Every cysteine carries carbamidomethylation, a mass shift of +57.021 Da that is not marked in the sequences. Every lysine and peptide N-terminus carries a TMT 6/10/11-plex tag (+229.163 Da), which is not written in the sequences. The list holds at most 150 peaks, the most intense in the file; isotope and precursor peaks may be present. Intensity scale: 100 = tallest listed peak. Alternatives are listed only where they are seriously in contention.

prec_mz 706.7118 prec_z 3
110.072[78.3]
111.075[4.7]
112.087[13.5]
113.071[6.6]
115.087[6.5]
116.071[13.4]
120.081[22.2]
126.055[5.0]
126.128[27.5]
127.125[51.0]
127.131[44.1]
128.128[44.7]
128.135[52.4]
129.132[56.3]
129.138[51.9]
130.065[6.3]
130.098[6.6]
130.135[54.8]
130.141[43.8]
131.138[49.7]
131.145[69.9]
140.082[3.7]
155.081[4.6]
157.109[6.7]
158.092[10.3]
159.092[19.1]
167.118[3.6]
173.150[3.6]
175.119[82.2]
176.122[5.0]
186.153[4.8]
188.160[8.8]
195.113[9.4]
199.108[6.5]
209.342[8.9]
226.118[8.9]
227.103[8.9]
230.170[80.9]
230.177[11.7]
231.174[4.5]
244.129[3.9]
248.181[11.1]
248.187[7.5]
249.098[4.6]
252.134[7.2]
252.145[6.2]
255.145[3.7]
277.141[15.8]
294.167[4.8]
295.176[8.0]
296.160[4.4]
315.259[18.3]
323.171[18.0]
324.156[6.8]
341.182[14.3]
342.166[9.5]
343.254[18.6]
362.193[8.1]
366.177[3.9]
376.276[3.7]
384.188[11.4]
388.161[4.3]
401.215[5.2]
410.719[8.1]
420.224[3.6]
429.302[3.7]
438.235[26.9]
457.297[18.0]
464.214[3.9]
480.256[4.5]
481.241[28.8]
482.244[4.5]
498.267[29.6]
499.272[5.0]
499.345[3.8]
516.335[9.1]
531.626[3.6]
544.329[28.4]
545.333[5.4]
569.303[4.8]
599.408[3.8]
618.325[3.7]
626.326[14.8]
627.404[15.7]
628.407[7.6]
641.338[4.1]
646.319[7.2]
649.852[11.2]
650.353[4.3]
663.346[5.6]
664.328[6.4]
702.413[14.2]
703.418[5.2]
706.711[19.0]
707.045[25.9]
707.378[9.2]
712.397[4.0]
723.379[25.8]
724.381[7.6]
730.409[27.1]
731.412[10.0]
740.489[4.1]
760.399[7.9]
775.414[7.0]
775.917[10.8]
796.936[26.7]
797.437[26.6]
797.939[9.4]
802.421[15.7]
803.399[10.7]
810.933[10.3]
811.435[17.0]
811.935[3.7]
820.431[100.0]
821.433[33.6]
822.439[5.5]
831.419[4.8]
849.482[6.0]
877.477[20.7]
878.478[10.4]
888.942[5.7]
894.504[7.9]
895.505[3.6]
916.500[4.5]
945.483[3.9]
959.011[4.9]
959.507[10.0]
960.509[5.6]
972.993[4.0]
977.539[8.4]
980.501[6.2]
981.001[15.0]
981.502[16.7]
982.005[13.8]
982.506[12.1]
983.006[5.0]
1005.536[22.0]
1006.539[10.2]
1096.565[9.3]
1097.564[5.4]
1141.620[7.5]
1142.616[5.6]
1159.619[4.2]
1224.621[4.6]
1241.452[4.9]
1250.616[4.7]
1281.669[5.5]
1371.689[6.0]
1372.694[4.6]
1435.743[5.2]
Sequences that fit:
- LNSWFQHRPPGAPPER | 0.99
Modifications: only the fixed ones; Formula: C94[13C]4H145N28[15N]O24; Theoretical neutral mass: 2117.1122 Da; Error: +0.7 ppm; Cleavages seen: 13 of 15; From protein: Mannosyl-oligosaccharide glucosidase (MOGS, Q13724); Residues: 281-296
What each peak is: y1 +R at 175.119; y3 +PE at 401.215; y4 +P at 498.267; y5 +A at 569.303; y6 +G at 626.326; y7 +P at 723.379; y7(2+) at 362.193; y8 +P at 820.431; y8(2+) at 410.719; y14(2+) at 831.419; b1 +L at 343.254; b2 +N at 457.297; b3 +S at 544.329; b4 +W at 730.409; b5 +F at 877.477; b6 +Q at 1005.536; b8(2+) +HR at 649.852; b11(2+) +PPG at 775.414; b12(2+) +A at 810.933; y1-18 at 157.109; y1-17 at 158.092; y3-17 at 384.188; y4-18 at 480.256; y4-17 at 481.241; y8-18 at 802.421; y8-17 at 803.399; y9-17 at 959.507; y10-17 at 1096.565; y11-17 at 1224.621; y12-17 at 1371.689; b4-18 at 712.397; b8-17 at 1281.669; b8-17(2+) at 641.338; a1 at 315.259; a2 at 429.302; a3 at 516.335; a4 at 702.413; a5 at 849.482; a6 at 977.539; prec(3+) at 706.711; internal PG at 155.081; internal PP-28 at 167.118; internal PP at 195.113; internal PE-28 at 199.108; internal PGA at 226.118; internal PE at 227.103; internal PPG at 252.134; internal HR at 294.167; internal PPGA at 323.171; internal PPE at 324.156; internal NSW at 388.161; internal PPGAP at 420.224; H immonium at 110.072; R-17 immonium at 112.087; F immonium at 120.081; W immonium at 159.092; whole tag at 230.170; reporter at 126.128; reporter at 127.125; reporter at 127.131; reporter at 128.128; reporter at 128.135; reporter at 129.132; reporter at 129.138; reporter at 130.135; reporter at 130.141; reporter at 131.138; reporter at 131.145; H immonium M+1 at 111.075; y1 M+1 at 176.122; whole tag M+1 at 231.174; y4-17 M+1 at 482.244; y4 M+1 at 499.272; b3 M+1 at 545.333; b8(2+) M+1 at 650.353; a4 M+1 at 703.418; prec(3+) M+1 at 707.045; prec(3+) M+2 at 707.378; y7 M+1 at 724.381; b4 M+1 at 731.412; b11(2+) M+1 at 775.917; b12(2+) M+1 at 811.435; b12(2+) M+2 at 811.935; y8 M+1 at 821.433; y8 M+2 at 822.439; b5 M+1 at 878.478; y9-17 M+1 at 960.509; b6 M+1 at 1006.539; y10-17 M+1 at 1097.564; y12-17 M+1 at 1372.694

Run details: Sample species: Homo sapiens. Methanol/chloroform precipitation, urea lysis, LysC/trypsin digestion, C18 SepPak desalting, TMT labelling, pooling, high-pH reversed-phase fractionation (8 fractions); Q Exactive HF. Recorded for this sample: run type: fraction series; material: cells; fraction: 8. Protein digestion was performed with trypsin. The instrument in this experiment was Q Exactive HF; ions were fragmented by HCD.